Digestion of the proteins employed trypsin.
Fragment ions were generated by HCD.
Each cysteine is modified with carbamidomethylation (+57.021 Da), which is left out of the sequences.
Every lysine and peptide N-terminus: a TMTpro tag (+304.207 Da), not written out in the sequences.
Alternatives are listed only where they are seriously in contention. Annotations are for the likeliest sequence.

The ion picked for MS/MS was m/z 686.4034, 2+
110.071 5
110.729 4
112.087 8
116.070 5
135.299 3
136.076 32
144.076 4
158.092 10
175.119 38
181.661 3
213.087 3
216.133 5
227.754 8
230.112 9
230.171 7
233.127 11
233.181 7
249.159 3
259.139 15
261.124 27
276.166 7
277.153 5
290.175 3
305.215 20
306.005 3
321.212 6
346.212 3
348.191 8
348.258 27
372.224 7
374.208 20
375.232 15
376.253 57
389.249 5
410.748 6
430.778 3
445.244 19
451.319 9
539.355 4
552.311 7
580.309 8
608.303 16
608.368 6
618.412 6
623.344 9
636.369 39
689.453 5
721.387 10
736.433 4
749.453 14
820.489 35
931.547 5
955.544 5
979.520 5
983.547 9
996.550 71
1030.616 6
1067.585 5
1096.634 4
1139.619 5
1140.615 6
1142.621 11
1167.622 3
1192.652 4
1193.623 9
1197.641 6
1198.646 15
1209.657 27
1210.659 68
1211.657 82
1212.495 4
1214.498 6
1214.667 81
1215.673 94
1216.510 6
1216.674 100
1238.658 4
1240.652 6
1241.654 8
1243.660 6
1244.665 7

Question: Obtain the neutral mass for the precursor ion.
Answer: Result 1370.792 Da; calc: (m/z − 1.00728) × 2.

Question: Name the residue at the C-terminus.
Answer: Arginine [R].

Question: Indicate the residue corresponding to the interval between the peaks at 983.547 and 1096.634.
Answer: A residue mass of 113.084, that of leucine or isoleucine (L/I), matches the observed gap of 113.087.

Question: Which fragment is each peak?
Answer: 112.087 imm. R-17, 136.076 imm. Y, 158.092 y1-17, 175.119 y1, 259.139 y2-17, 276.166 y2, 305.215 intact tag, 348.191 internal-YIA, 348.258 a1, 372.224 y3-17, 374.208 internal-PYI, 376.253 b1, 389.249 y3, 445.244 internal-PYIA, 552.311 y4, 608.303 internal-PYIAY, 608.368 a3, 623.344 y5, 636.369 b3, 721.387 internal-PYIAYL, 736.433 y6, 749.453 b4, 820.489 b5, 979.520 y8-17, 983.547 b6, 996.550 y8, 1096.634 b7

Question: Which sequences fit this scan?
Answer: APYIAYLTR [99%]